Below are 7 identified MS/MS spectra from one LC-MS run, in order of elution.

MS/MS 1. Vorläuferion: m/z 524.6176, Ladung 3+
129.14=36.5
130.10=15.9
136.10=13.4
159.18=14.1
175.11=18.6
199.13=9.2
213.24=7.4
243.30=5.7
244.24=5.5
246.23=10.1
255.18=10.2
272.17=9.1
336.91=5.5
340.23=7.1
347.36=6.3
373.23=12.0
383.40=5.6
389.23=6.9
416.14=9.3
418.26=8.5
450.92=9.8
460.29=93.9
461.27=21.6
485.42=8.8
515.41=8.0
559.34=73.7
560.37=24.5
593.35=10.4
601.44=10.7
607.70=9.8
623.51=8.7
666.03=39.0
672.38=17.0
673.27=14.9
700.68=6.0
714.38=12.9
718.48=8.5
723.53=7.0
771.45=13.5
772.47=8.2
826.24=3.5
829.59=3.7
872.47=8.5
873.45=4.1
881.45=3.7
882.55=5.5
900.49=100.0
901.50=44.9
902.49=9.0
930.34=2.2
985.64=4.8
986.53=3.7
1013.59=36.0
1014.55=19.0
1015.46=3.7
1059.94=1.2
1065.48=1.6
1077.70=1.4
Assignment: LIRSEDGEIVSTPR - 99%
Chemical formula: C66H114N20O24
Calculated monoisotopic mass: 1570.8315 Da
Peaks accounted for: y1 at 175.11, a2 at 199.13, y2-NH3 at 255.18, y2 at 272.17, y6²⁺ at 336.91, y3 at 373.23, b3 at 383.40, b8²⁺ at 450.92, y4 at 460.29, y4 isotope at 461.27, y5 at 559.34, y5 isotope at 560.37, y6 at 672.38, b6 at 714.38, b7 at 771.45, b7 isotope at 772.47, b8 at 900.49, b8 isotope at 901.50, b9 at 1013.59, b9 isotope at 1014.55

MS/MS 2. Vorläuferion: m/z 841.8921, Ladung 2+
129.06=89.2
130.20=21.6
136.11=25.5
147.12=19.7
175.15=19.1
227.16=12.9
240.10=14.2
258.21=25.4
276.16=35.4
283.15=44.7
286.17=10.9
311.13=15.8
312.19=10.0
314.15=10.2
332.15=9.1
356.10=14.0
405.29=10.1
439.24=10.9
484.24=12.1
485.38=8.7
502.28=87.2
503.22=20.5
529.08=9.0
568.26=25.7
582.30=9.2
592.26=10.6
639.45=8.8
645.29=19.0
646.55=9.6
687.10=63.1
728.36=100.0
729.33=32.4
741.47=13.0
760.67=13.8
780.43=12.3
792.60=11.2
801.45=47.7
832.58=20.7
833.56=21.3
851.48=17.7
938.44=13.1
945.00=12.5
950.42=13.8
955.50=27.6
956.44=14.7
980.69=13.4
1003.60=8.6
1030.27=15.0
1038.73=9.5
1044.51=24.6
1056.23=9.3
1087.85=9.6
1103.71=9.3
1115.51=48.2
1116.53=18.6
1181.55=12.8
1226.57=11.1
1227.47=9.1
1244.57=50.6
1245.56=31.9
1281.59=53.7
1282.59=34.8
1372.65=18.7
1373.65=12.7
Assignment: YFKEACNVPEPEEK - 90%
Peaks accounted for: y1-H2O at 129.06, y1 at 147.12, y2-H2O at 258.21, y2 at 276.16, a2 at 283.15, b2 at 311.13, y3 at 405.29, b3 at 439.24, y4-H2O at 484.24, y4 at 502.28, y4 isotope at 503.22, b4 at 568.26, b5 at 639.45, y12²⁺ at 687.10, y6 at 728.36, y6 isotope at 729.33, b8-NH3 at 938.44, b8 at 955.50, b8 isotope at 956.44, y9 at 1044.51, y10 at 1115.51, y10 isotope at 1116.53, b10 at 1181.55, y11-H2O at 1226.57, y11-H2O isotope at 1227.47, y11 at 1244.57, y11 isotope at 1245.56, y12 at 1372.65, y12 isotope at 1373.65

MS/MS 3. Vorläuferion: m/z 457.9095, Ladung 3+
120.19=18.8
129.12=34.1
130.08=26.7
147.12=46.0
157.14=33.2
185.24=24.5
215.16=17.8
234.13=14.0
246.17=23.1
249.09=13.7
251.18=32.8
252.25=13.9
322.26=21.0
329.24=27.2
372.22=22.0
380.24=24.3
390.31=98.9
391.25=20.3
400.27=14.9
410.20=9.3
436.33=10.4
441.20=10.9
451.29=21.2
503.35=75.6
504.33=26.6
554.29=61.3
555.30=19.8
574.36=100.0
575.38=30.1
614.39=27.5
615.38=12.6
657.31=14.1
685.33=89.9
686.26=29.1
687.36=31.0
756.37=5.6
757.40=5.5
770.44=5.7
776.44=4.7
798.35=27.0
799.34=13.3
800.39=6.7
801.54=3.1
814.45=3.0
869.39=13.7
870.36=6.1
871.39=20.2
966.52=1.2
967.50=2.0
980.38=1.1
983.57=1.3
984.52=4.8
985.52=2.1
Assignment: IHEACMLALGSVK - 90%
Peaks accounted for: y1-H2O at 129.12, y1 at 147.12, y2 at 246.17, b2 at 251.18, y4-H2O at 372.22, b3 at 380.24, y4 at 390.31, y4 isotope at 391.25, y8²⁺ at 410.20, b4 at 451.29, y5 at 503.35, y5 isotope at 504.33, b5 at 554.29, b5 isotope at 555.30, y6 at 574.36, y6 isotope at 575.38, b6 at 685.33, b6 isotope at 686.26, y7 at 687.36, a7 at 770.44, b7 at 798.35, b7 isotope at 799.34, b8 at 869.39, b8 isotope at 870.36

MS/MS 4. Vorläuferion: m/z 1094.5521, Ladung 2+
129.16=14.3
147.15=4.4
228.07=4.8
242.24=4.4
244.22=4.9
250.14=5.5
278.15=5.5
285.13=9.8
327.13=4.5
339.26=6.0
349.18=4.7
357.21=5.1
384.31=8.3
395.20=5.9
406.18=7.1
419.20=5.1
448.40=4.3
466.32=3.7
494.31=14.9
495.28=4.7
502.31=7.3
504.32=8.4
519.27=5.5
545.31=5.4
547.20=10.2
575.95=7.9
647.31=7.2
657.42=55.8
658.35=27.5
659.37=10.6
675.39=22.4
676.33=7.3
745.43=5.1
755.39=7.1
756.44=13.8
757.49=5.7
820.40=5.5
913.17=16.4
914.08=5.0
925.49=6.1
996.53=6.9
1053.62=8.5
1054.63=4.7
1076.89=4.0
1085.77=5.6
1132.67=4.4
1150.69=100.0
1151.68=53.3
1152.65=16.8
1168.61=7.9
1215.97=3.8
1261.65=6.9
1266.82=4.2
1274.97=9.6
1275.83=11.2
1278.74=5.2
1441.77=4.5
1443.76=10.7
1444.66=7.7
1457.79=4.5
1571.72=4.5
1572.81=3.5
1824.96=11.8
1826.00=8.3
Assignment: IKDFLQGSSCIAGIYNETTK - 90%
Peaks accounted for: y1-H2O at 129.16, y1 at 147.15, b2 at 242.24, b3-H2O at 339.26, y3 at 349.18, b3 at 357.21, b4 at 504.32, b6 at 745.43, y6 at 755.39, y8 at 925.49, y9 at 996.53, parent-H2O²⁺ at 1085.77, y14 at 1443.76, y14 isotope at 1444.66, y15 at 1571.72, y15 isotope at 1572.81

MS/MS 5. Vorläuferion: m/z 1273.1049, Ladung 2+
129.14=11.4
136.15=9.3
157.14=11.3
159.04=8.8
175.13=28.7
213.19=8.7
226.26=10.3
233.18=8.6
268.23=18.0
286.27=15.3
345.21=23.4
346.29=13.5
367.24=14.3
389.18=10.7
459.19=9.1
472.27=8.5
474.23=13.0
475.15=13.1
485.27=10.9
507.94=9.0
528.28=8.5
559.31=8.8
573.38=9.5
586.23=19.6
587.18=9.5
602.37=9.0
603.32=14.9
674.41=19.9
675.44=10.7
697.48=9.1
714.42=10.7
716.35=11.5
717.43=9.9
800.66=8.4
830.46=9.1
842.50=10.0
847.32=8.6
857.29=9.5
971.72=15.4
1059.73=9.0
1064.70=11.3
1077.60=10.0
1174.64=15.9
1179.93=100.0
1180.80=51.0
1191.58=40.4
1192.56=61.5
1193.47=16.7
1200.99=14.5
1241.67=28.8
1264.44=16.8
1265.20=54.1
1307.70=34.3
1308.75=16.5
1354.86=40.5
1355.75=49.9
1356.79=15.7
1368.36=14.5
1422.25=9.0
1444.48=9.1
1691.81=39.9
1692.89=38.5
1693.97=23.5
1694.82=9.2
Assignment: RWMEACLGEDLPPTTELEEGLR - 90%
Peaks accounted for: a1 at 129.14, y1-H2O at 157.14, immonium W at 159.04, y1 at 175.13, y3 at 345.21, b3 or y4 at 474.23, b4-NH3 or y5-NH3 at 586.23, b4 or y5 at 603.32, b5 at 674.41, b5 isotope at 675.44, y6 at 716.35, b10-NH3 at 1174.64, b10 at 1191.58, y11 at 1241.67, parent-H2O²⁺ at 1264.44, y12 at 1354.86

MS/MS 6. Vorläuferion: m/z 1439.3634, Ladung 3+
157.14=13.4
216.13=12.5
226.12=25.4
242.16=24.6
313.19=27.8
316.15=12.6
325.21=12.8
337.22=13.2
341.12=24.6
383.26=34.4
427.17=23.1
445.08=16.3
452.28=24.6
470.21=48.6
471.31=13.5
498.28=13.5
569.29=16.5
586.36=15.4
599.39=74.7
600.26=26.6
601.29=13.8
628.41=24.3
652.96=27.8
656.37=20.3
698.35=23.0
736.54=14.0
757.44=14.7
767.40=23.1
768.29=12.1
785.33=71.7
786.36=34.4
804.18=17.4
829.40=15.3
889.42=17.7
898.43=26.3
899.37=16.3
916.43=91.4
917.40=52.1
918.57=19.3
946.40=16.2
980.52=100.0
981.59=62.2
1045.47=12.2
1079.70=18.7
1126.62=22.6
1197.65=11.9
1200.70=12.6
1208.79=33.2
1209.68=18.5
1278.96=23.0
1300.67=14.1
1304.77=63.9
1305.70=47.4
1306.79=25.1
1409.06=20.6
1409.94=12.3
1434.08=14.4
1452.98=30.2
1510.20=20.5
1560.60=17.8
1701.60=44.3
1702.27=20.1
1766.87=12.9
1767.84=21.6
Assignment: SPGVEWEMPLATDSPTSDPTEVVNGISSQPQVPFHPNLQK - 99%
Chemical formula: C190H291N49O64S
Calculated monoisotopic mass: 4315.0743 Da
Peaks accounted for: a2 at 157.14, b3 at 242.16, a4 at 313.19, b4 at 341.12, b5-H2O at 452.28, b5 at 470.21, b5 isotope at 471.31, y5 at 599.39, y5 isotope at 600.26, y11²⁺ at 652.96, b6 at 656.37, y6 at 736.54, b7-H2O at 767.40, b7-H2O isotope at 768.29, b7 at 785.33, b7 isotope at 786.36, y14²⁺ at 804.18, b8-H2O at 898.43, b8-H2O isotope at 899.37, b8 at 916.43, b8 isotope at 917.40, y8 at 980.52, y8 isotope at 981.59, y9 at 1079.70, b10 at 1126.62, b11 at 1197.65, y22²⁺ at 1208.79, y24-H2O²⁺ at 1300.67, y11 at 1304.77, y11 isotope at 1305.70, y26²⁺ at 1409.06, y28²⁺ at 1510.20, y29²⁺ at 1560.60, y33²⁺ at 1766.87, b17-H2O at 1767.84

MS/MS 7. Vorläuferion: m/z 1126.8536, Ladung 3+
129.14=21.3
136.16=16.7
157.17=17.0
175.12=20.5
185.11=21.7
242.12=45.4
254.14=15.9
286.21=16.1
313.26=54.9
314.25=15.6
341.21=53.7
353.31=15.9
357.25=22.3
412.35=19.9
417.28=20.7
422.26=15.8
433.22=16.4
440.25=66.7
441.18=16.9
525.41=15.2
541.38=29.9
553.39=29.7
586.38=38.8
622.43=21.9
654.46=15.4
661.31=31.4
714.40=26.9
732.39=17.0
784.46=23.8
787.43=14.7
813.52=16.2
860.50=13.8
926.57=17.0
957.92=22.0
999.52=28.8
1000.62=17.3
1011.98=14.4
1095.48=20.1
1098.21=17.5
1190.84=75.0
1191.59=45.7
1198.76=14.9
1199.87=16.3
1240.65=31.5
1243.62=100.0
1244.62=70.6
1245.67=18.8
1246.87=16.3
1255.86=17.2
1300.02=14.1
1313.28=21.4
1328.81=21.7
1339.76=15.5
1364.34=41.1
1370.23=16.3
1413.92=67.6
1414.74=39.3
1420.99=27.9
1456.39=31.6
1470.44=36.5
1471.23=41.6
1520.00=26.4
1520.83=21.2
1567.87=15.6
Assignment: SPGVVISDDEPGYDLDLFCIPNHYAEDLER - 90%
Peaks accounted for: immonium Y at 136.16, y1-H2O or a2 at 157.17, y1 at 175.12, b2 at 185.11, b3 at 242.12, y2-H2O at 286.21, a4 at 313.26, b4 at 341.21, y3 at 417.28, b5-H2O at 422.26, b5 at 440.25, b5 isotope at 441.18, b6 at 553.39, b7-H2O or y10²⁺ at 622.43, y5 at 661.31, y6-H2O at 714.40, y6 at 732.39, y14²⁺ at 860.50, b10 at 999.52, b10 isotope at 1000.62, b19²⁺ at 1011.98, y29³⁺ at 1098.21, y20²⁺ at 1190.84, y10 at 1243.62, y10 isotope at 1244.62, y23²⁺ at 1370.23, y24²⁺ at 1413.92, y25²⁺ at 1470.44, y26²⁺ at 1520.00

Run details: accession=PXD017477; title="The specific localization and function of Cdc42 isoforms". The specimen is from Homo sapiens. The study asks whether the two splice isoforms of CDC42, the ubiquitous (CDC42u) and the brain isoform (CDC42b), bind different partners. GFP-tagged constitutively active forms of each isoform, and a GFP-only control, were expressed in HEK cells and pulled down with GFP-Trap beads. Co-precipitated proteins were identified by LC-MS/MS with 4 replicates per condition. The sample: strain: HEK; material: cell lysate; extract: GFP-Trap immunoprecipitation, on-bead trypsin/LysC digest; time: 2 days after transfection. Digestion: trypsin. Note that the data were acquired on Orbitrap Fusion with HCD fragmentation. Fragment masses are of low resolution, good to about 0.5 m/z.